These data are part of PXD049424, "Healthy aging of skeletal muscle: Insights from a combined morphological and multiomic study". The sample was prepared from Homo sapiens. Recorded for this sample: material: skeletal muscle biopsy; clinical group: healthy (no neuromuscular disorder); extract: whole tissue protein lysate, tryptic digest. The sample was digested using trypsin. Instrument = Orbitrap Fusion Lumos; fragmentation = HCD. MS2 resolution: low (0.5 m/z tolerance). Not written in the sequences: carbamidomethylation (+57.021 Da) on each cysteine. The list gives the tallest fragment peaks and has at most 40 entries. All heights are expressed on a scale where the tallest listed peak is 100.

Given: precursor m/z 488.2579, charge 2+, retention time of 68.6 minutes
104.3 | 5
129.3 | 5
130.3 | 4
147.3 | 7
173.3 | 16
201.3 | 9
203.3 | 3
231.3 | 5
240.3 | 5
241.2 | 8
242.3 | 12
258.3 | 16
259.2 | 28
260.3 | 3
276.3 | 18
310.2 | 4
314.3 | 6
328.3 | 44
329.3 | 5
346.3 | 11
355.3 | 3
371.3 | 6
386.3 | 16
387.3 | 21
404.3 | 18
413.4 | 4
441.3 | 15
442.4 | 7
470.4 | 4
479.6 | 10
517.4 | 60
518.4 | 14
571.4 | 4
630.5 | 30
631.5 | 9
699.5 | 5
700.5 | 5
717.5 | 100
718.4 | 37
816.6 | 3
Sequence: GNSSLIKEQ
Match confidence: 90%
Runners-up: ESELIQTR, 10%
More than one peptide fits the precursor and some of the fragments.
PTMs: none | Chemical formula: C40H70N12O16 | Calculated monoisotopic mass: 974.5033 Da | Error: -2.1 ppm | Explained intensity: 83% | Bonds covered: 6 of 8 | From protein: Cation channel sperm-associated targeting subunit tau (C2CD6, Q53TS8) | Position in protein: 1425-1433 | Species: Homo sapiens | Measured neutral mass: 974.501 Da | Order taken from the database: G1-S3
Marked peaks under the best match: 717.5 y6+ | 517.4 y4+ | 328.3 b4-H2O+ | 718.4 y6+ iso1 | 630.5 y5+ | 259.2 b3+ | 387.3 y3-NH3+ | 276.3 y2+ | 404.3 y3+ | 258.3 y2-H2O+ | 386.3 y3-H2O+ | 441.3 b5-H2O+ | 518.4 y4+ iso1 | 242.3 b3-NH3+ | 346.3 b4+ | 479.6 precursor-H2O++ | 631.5 y5+ iso1 | 241.2 b3-H2O+ | 147.3 y1+ | 699.5 y6-H2O+ | 231.3 a3+